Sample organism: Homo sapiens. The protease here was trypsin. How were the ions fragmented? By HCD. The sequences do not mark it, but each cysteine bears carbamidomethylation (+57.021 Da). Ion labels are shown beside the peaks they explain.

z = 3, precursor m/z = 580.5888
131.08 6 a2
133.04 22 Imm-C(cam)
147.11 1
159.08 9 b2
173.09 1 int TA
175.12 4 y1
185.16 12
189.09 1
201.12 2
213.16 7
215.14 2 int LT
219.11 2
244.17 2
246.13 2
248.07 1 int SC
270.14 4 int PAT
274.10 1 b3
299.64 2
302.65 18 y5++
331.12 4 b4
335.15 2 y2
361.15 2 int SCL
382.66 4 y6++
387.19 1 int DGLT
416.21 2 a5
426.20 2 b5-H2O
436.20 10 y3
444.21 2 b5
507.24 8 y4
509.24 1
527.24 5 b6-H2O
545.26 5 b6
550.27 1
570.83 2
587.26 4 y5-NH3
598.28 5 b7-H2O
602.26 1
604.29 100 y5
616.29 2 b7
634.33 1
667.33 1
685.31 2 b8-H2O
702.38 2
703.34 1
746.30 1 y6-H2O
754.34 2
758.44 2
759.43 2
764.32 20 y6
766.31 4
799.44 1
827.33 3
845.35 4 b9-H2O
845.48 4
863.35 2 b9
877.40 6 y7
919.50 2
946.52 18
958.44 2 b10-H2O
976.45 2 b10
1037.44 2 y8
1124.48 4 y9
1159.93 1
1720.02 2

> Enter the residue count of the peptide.
16 residues.

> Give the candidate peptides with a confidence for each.
SADGLTASCLCPATCR (0.99)